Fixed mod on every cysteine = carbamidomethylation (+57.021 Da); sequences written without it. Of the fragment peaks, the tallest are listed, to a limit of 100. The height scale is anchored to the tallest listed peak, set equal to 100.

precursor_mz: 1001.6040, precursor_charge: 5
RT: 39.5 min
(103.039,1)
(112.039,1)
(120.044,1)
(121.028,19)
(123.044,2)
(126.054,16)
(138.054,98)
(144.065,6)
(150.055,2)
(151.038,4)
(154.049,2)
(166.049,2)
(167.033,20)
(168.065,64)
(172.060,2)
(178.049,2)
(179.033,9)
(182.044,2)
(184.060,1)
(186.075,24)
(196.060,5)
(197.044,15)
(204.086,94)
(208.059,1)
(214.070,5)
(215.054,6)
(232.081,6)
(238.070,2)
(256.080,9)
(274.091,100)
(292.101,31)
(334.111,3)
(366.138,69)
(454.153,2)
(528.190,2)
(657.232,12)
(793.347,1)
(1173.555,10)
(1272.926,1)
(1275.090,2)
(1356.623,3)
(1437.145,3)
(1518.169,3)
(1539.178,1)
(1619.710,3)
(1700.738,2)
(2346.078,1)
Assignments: none made
Best candidate: unidentified
Neutral mass: 5002.984 Da

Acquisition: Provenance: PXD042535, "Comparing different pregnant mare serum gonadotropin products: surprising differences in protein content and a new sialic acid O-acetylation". Species sampled: Equus caballus. The digest was prepared with trypsin. Run on Q Exactive.